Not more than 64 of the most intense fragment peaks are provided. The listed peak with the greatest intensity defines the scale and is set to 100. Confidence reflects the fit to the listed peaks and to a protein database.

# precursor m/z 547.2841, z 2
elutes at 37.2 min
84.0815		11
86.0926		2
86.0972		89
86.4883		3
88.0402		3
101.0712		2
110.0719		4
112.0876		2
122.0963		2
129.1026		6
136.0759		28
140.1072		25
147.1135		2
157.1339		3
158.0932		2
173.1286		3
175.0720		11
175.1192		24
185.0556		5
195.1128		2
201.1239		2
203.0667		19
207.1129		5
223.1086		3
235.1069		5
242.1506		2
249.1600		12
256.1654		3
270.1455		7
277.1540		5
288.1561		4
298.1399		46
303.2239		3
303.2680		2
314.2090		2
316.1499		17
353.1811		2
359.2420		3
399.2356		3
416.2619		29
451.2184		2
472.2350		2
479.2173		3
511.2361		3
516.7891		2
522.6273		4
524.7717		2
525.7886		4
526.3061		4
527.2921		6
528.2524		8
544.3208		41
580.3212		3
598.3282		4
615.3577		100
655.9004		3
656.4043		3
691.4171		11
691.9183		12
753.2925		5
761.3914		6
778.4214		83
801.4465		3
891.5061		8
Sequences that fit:
1. DSLYAQGK(prop)R - 0.90
PTMs: propionylation on K8; Precursor mass error: -2.5 ppm; Intensity explained: 79%; Backbone bonds with an ion: 7 of 8; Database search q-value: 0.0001; Protein's organism: Homo sapiens; Measured neutral mass: 1092.554 Da; Order not fixed by the main ion series: D1-S2
Fragment assignments:
  175.1192 y1+
  359.2420 y2+
  416.2619 y3+
  544.3208 y4+
  615.3577 y5+
  778.4214 y6+
  891.5061 y7+
  203.0667 b2+
  316.1499 b3+
  479.2173 b4+
  158.0932 y1-NH3+
  399.2356 y3-NH3+
  527.2921 y4-NH3+
  598.3282 y5-NH3+
  761.3914 y6-NH3+
  185.0556 b2-H2O+
  298.1399 b3-H2O+
  88.0402 a1+
  175.0720 a2+
  288.1561 a3+
  451.2184 a4+
  173.1286 int. SL-CO
  201.1239 int. SL
  207.1129 int. YA-CO
  235.1069 int. YA
  242.1506 int. GK(prop)
  249.1600 int. LY-CO
  277.1540 int. LY
  86.0972 imm L/I
  101.0712 imm Q
  112.0876 imm R-NH3
  136.0759 imm Y

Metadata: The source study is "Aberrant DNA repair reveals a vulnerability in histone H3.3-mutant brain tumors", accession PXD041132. Material from Homo sapiens was analysed. Sample details: strain: U2OS; material: cells (histone gel bands from total extract). Digestion was done with trypsin. Instrument: Q Exactive HF (fragmentation by HCD).